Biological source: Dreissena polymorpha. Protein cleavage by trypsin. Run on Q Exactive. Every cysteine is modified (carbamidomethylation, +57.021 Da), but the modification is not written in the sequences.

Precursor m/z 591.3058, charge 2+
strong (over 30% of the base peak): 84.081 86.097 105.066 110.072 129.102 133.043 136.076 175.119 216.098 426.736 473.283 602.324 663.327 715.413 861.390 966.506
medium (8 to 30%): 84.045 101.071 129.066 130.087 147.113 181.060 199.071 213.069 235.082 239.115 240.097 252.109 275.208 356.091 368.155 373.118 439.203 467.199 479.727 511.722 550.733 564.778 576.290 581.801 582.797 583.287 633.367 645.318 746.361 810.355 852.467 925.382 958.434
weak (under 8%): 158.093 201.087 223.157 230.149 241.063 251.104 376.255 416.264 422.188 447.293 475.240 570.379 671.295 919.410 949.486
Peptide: SQNHIEGLQR
ID confidence: 99%
Formula: C48H80N18O17
Calculated monoisotopic mass: 1180.5949 Da
Explained intensity: 42%
Cleavages seen: 7 of 9
Source protein: Phosphatidylinositol-3-phosphatase SAC1 (DPMN_170007, A0A9D4DXT4)
Measured neutral mass: 1180.597 Da
Peak identities: 84.045: imm E-H2O; 86.097: imm L/I; 101.071: imm Q; 110.072: imm H; 158.093: y1-NH3; 175.119: y1; 199.071: b2-NH3; 216.098: b2; 416.264: y3; 426.736: y7++; 439.203: a4; 467.199: b4; 473.283: y4; 475.240: y8-NH3++; 582.797: p-NH3++; 602.324: y5; 715.413: y6; 852.467: y7; 949.486: y8-NH3; 966.506: y8
Looks chimeric with: CPDM[Oxidation]SCQLR [z=2] - 373.118: b3; 576.290: y4; 663.327: y5; 810.355: y6; 925.382: y7